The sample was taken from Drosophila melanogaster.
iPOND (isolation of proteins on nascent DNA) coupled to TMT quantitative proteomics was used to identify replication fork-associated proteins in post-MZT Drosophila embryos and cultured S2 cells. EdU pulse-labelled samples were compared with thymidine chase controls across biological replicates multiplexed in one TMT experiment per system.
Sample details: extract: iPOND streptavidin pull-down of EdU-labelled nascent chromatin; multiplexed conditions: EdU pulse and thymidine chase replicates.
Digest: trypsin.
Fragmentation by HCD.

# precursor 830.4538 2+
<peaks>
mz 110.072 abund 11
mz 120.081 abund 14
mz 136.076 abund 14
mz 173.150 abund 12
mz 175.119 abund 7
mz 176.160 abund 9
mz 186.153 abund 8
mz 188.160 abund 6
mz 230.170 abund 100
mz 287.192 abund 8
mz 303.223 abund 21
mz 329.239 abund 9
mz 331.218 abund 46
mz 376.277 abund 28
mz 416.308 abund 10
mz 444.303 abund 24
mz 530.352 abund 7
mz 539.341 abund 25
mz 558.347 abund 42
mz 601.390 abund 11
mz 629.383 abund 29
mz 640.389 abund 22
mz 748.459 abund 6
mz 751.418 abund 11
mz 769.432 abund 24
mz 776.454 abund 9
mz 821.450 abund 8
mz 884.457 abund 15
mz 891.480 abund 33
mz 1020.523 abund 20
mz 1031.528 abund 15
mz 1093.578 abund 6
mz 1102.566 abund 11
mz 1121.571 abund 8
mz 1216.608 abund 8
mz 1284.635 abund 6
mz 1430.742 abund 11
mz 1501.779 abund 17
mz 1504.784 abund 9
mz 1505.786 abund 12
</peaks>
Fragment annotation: y1 +K(+229.16) = 376.277, y2 +Y = 539.341, y3 +T = 640.389, y4 +E = 769.432, y5 +D = 884.457, y6 +F = 1031.528, y7 +A = 1102.566, y8 +N = 1216.608, b1 +(+229.16)-T = 331.218, b2 +L = 444.303, b3 +N = 558.347, b4 +A = 629.383, b5 +F = 776.454, b6 +D = 891.480, b7 +E = 1020.523, b8 +T = 1121.571, b9 +Y = 1284.635, y4-H2O = 751.418, a1 = 303.223, a2 = 416.308, a3 = 530.352, a4 = 601.390, a5 = 748.459, a8 = 1093.578, precursor-H2O++ = 821.450, immonium F = 120.081, immonium Y = 136.076, whole tag = 230.170
Suggested sequence: (+229.16)-TLNAFDETYK(+229.16) [high, 99%]
Elemental formula: C70[13C]8H120N14[15N]2O23; Mass error: +0.6 ppm; Bond coverage: 9 of 9; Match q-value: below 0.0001; Protein match: Presequence protease, mitochondrial (CG3107, Q9V9E3); Location: 923-932; Taxon: Drosophila melanogaster